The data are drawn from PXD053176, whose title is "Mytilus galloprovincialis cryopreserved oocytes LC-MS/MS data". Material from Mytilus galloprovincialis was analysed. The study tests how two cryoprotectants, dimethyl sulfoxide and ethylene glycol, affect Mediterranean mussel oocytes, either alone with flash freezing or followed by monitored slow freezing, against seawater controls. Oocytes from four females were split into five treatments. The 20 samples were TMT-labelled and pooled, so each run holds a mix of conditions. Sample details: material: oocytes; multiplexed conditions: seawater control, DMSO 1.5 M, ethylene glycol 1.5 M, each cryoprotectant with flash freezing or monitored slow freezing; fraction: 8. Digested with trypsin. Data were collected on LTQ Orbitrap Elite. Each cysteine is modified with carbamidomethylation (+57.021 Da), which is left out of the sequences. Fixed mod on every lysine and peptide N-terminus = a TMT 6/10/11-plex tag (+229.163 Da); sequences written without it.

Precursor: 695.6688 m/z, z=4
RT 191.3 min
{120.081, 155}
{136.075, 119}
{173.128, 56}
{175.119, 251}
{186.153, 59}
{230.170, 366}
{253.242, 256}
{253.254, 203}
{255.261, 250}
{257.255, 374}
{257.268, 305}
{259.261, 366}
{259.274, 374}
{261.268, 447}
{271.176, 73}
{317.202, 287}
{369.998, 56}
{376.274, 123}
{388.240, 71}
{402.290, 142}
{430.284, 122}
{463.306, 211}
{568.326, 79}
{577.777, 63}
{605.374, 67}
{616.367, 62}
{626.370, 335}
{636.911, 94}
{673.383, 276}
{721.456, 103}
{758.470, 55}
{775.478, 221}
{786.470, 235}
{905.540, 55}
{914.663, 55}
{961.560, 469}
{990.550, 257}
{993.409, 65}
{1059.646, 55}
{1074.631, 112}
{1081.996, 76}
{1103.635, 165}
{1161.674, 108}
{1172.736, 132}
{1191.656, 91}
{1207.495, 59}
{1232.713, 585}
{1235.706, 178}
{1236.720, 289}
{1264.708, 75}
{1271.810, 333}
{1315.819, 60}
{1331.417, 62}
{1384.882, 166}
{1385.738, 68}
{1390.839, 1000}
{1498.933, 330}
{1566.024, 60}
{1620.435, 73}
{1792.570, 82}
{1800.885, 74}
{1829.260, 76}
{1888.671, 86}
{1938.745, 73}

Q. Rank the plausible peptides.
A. KIPDFIVLGGLVENSLYSK
Posterior probability: 98%

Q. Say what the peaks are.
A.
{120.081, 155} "Imm-F"
{136.075, 119} "Imm-Y"
{173.128, 56} "?"
{175.119, 251} "?"
{186.153, 59} "?"
{230.170, 366} "whole tag"
{253.242, 256} "?"
{253.254, 203} "?"
{255.261, 250} "?"
{257.255, 374} "?"
{257.268, 305} "?"
{259.261, 366} "?"
{259.274, 374} "?"
{261.268, 447} "?"
{271.176, 73} "?"
{317.202, 287} "?"
{369.998, 56} "?"
{376.274, 123} "y1"
{388.240, 71} "?"
{402.290, 142} "?"
{430.284, 122} "?"
{463.306, 211} "y2"
{568.326, 79} "?"
{577.777, 63} "?"
{605.374, 67} "?"
{616.367, 62} "?"
{626.370, 335} "y3"
{636.911, 94} "?"
{673.383, 276} "?"
{721.456, 103} "b9^2"
{758.470, 55} "?"
{775.478, 221} "?"
{786.470, 235} "?"
{905.540, 55} "?"
{914.663, 55} "?"
{961.560, 469} "?"
{990.550, 257} "?"
{993.409, 65} "?"
{1059.646, 55} "b5"
{1074.631, 112} "?"
{1081.996, 76} "?"
{1103.635, 165} "?"
{1161.674, 108} "?"
{1172.736, 132} "b6"
{1191.656, 91} "?"
{1207.495, 59} "?"
{1232.713, 585} "?"
{1235.706, 178} "?"
{1236.720, 289} "?"
{1264.708, 75} "y9-NH3"
{1271.810, 333} "b7"
{1315.819, 60} "?"
{1331.417, 62} "?"
{1384.882, 166} "b8"
{1385.738, 68} "?"
{1390.839, 1000} "?"
{1498.933, 330} "b10"
{1566.024, 60} "?"
{1620.435, 73} "?"
{1792.570, 82} "?"
{1800.885, 74} "?"
{1829.260, 76} "?"
{1888.671, 86} "?"
{1938.745, 73} "?"

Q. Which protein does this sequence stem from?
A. Large ribosomal subunit protein uL10m (MGAL_10B028564, A0A8B6BKC5), residues 171 to 189; it is shared, with other genes numbering 1.

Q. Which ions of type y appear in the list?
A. y1, y2 and y3.

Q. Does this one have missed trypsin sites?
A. 1, namely after K1.

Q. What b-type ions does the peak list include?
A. b5, b6, b7, b8, b9 and b10.